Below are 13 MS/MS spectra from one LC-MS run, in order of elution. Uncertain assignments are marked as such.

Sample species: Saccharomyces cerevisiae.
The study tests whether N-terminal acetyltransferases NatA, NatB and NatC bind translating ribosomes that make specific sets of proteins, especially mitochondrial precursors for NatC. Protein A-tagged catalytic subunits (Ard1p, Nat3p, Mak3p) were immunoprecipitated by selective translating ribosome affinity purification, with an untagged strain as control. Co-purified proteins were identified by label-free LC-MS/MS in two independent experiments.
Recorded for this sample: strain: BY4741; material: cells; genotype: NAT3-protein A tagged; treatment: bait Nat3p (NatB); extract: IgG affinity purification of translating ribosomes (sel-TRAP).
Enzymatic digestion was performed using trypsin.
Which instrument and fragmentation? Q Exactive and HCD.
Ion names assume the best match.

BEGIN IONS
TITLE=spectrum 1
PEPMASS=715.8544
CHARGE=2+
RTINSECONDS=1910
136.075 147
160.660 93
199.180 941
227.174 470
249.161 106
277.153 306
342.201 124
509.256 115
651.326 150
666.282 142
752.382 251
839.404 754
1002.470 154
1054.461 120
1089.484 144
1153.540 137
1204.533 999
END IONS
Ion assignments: y5 509.256, y7 651.326, y8 752.382, y9 839.404, y10 1002.470, y11 1089.484, y12 1204.533, b2 227.174, b3 342.201, a2 199.180, immonium Y 136.075
ID: LLDSYSTAATSSSK, confident, 99%
Modifications: none | Monoisotopic mass: 1429.6937 Da

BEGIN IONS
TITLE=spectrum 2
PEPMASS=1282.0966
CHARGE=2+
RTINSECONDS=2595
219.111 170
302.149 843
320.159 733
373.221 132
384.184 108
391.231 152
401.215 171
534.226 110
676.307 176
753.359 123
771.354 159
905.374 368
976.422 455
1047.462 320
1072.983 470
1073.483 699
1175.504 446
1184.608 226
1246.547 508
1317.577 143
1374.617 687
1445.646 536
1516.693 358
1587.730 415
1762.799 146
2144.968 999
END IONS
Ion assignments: y6 676.307, y9 905.374, y10 976.422, y11 1047.462, y13 1175.504, y14 1246.547, y15 1317.577, y16 1374.617, y17 1445.646, y18 1516.693, y19 1587.730, y26 2144.968, y26(2+) 1072.983, b2 219.111, b3 320.159, b3-H2O 302.149, b4-H2O 401.215, internal PTGGA 384.184, y26(2+)+i 1073.483
ID: FATVPTGGASSAAAGAAGAAAGGDAAEEEK, probable, 90%
Modifications: none | Monoisotopic mass: 2562.1834 Da

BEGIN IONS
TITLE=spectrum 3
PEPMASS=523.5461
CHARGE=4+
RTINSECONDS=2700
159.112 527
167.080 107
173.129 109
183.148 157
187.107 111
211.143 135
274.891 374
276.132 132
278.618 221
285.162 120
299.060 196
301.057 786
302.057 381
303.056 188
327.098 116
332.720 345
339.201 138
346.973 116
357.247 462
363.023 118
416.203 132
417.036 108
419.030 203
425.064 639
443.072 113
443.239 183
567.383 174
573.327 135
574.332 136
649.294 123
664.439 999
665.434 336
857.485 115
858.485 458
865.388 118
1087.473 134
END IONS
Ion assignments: y3 357.247, y5 567.383, y6 664.439, y6(2+) 332.720, b2 285.162, b3 416.203, internal PLQ 339.201
ID: RQMEESSKPLQIPPLPLK, probable, 90%
Modifications: none | Monoisotopic mass: 2090.1558 Da

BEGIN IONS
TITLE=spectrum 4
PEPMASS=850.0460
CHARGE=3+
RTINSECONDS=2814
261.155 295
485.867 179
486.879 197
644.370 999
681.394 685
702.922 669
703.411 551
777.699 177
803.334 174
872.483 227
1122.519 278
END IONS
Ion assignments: y2 261.155, y6 644.370, y8 872.483, b8 803.334
ID: LGGSENNMTNNADDNEDIGNLVNK, possible, 60%

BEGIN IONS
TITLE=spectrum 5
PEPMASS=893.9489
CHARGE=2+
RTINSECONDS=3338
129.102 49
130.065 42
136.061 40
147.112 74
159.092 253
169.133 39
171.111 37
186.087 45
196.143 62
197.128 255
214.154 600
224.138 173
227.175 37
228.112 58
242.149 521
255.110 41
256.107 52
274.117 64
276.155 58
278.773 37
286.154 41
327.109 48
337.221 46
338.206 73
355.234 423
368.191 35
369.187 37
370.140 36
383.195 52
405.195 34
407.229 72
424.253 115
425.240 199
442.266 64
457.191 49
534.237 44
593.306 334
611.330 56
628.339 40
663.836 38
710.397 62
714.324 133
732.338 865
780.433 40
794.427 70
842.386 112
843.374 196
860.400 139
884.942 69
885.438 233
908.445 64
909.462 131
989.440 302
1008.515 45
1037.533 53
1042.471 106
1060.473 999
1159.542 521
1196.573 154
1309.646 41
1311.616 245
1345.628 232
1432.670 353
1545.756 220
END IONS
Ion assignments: y1 147.112, y2 276.155, y3 405.195, y4 534.237, y6 732.338, y7 860.400, y8 989.440, y9 1060.473, y10 1159.542, y11 1345.628, y12 1432.670, y13 1545.756, b2 242.149, b3 355.234, b4 442.266, b5 628.339, y1-H2O 129.102, y6-H2O 714.324, y7-H2O 842.386, y7-NH3 843.374, y9-H2O 1042.471, b2-H2O 224.138, b3-H2O 337.221, b3-NH3 338.206, b4-H2O 424.253, b4-NH3 425.240, b6-NH3 710.397, b7-H2O 780.433, b9-H2O 1037.533, a2 214.154, parent-H2O(2+) 884.942, parent-NH3(2+) 885.438, internal VA 171.111, internal LL 227.175, internal SW-H2O 256.107, internal SW 274.117, internal WV 286.154, internal PTEE 457.191, immonium W 159.092
ID: QLLSWVAEQPTEEEK, confident, 99%
Modifications: none | Monoisotopic mass: 1785.8785 Da

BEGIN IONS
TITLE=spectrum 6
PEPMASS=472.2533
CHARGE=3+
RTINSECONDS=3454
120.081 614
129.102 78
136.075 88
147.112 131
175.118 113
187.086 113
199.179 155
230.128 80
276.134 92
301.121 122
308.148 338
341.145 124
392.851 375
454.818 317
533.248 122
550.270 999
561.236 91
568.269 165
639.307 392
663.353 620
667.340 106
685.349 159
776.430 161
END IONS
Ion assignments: y1 175.118, y4 550.270, y5 663.353, y6 776.430, b5 568.269, b6 639.307, y4-NH3 533.248, internal PQD 341.145, immonium F 120.081
ID: NPQDIALLNNFR, probable, 90%
Modifications: none | Monoisotopic mass: 1413.7365 Da

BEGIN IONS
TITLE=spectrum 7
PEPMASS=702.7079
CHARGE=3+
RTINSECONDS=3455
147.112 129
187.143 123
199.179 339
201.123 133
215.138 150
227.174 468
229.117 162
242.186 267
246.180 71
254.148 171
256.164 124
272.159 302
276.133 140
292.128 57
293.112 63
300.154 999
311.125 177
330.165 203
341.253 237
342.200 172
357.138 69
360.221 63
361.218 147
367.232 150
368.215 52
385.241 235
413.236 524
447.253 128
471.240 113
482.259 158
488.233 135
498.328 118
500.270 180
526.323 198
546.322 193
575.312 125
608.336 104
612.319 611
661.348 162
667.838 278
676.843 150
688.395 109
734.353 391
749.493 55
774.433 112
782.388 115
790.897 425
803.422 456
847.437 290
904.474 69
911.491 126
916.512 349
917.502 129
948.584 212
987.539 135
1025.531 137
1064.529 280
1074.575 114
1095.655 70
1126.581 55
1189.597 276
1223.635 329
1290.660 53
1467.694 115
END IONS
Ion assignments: y1 147.112, y2 246.180, y3 360.221, y4 447.253, y5 546.322, y6 661.348, y7 774.433, y8 911.491, y9 1025.531, y10 1126.581, y11 1223.635, y11(2+) 612.319, y12(2+) 676.843, y13 1467.694, y13(2+) 734.353, y14(2+) 790.897, y15(2+) 847.437, b3 300.154, b4 413.236, b5 526.323, y12-H2O(2+) 667.838, y14-NH3(2+) 782.388, a3 272.159, a4 385.241, a5 498.328, internal IL-CO 199.179, internal DI-CO 201.123, internal IL 227.174, internal DI 229.117, internal DIL 342.200, internal LLDE 471.240
ID: ADILLLDEPTNHLDVSNVK, confident, 99%
Modifications: none | Monoisotopic mass: 2105.1004 Da
Probably co-isolated: LTDSAIDIVDSVR (2+, m/z 702.37): b2 215.138, b3 330.165, y3 361.218, b5 488.233, y5 575.312, y6 688.395, y7 803.422, y9 987.539, y10 1074.575, y11 1189.597

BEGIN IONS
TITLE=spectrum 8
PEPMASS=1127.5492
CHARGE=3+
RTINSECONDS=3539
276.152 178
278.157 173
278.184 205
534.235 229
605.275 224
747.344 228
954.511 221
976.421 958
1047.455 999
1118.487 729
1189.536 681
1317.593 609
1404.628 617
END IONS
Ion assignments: y2 276.152, y4 534.235, y5 605.275, y7 747.344, y10 976.421, y11 1047.455, y12 1118.487, y13 1189.536, y15 1317.593, y16 1404.628
ID: DLKEILSGFHNAGPVAGAGAASGAAAAGGDAAAEEEK, probable, 90%
Modifications: none | Monoisotopic mass: 3379.6280 Da

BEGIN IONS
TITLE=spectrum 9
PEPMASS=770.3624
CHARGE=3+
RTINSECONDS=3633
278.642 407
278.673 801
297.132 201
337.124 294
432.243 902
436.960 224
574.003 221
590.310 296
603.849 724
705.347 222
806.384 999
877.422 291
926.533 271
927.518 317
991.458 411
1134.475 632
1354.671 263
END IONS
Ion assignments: y4 432.243, y6 590.310, y8 806.384, y9 877.422, y10 991.458, b11 1134.475
ID: DPMGNNITFSGLANATDSAPTSK, probable, 90%
Modifications: none | Monoisotopic mass: 2308.0641 Da

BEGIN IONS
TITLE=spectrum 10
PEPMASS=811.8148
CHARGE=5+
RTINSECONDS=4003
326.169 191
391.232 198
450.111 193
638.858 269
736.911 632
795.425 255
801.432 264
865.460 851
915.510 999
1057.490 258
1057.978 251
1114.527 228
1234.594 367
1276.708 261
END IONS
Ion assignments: y11 1234.594, y19(2+) 1057.490, b12 1276.708, b12(2+) 638.858, b14(2+) 736.911, b15(2+) 801.432, b16(2+) 865.460, internal PVE 326.169
ID: RAPLSLLESHTAPVEQVIFDSTDNTVGYSVSQDHTIK, possible, 60%

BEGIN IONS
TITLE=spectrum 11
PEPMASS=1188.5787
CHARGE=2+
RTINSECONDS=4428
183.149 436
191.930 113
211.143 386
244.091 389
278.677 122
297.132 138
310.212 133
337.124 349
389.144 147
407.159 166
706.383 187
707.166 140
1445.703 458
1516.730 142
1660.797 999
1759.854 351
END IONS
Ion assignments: y6 706.383, y12 1445.703, y13 1516.730, y15 1660.797, y16 1759.854, b2 244.091, b3 407.159, b3-H2O 389.144, internal PI-CO 183.149, internal PI 211.143, internal PIV 310.212
ID: ENYPIVGSASNFDLYFNNAIK, probable, 90%
Modifications: none | Monoisotopic mass: 2375.1434 Da

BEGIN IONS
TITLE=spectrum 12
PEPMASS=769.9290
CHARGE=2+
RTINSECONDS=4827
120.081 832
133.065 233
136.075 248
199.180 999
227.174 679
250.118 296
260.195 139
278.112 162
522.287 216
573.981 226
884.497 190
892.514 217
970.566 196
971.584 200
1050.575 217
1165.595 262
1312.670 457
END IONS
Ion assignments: y2 260.195, y4 522.287, y8 892.514, y10 1050.575, y11 1165.595, y12 1312.670, b2 227.174, a2 199.180, immonium F 120.081
ID: ILFDGTGLTVFDLK, probable, 90%
Modifications: none | Monoisotopic mass: 1537.8392 Da

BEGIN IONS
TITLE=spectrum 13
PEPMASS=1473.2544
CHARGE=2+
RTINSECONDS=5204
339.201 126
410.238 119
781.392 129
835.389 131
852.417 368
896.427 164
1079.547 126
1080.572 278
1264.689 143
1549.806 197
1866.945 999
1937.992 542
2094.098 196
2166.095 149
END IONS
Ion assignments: y8 896.427, y10 1080.572, y12 1264.689, y15 1549.806, y18 1866.945, y19 1937.992, y21 2094.098, b7 781.392, b8 852.417, b11 1079.547, b8-NH3 835.389, internal PQL 339.201, internal PQLA 410.238
ID: DNVNPQLAGVAPGYGIDALAIDEFTLGSK, probable, 90%
Modifications: none | Monoisotopic mass: 2944.4818 Da